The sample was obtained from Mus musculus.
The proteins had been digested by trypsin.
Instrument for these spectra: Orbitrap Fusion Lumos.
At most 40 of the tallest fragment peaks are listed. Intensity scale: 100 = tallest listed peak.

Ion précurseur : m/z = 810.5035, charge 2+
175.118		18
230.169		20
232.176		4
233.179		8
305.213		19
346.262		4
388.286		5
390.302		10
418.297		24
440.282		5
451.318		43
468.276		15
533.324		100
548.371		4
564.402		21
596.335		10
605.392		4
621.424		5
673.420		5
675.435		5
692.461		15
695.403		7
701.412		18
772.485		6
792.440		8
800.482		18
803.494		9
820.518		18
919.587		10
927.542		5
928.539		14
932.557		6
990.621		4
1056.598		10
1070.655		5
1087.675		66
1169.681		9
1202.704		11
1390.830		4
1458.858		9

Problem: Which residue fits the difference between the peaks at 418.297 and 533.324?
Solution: Observed difference: 115.027. Matching residue: aspartate (D). Residue mass: 115.027.

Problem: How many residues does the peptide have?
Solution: 9 residues in total.

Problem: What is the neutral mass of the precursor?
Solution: The value is 1618.992 Da, the product of (m/z − 1.00728) and 2.

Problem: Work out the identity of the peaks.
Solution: 533.324 (b2) | 1087.675 (y7) | 451.318 (y1) | 418.297 (b1) | 564.402 (y2) | 305.213 (tag ion) | 800.482 (b5) | 701.412 (b4) | 820.518 (y4) | 692.461 (y3) | 928.539 (b6) | 1202.704 (y8) | 1056.598 (b7) | 919.587 (y5) | 390.302 (a1) | 1169.681 (b8) | 803.494 (y4-NH3) | 772.485 (a5) | 673.420 (a4) | 675.435 (y3-NH3) | 1070.655 (y7-NH3) | 990.621 (y6)

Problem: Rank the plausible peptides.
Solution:
1) (+304.21)-LDPAVQQLK(+304.21) (very strong)

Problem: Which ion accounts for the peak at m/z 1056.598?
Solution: Identity of m/z 1056.598: b7 - the first 7 residues (LDPAVQQ), charge 1+.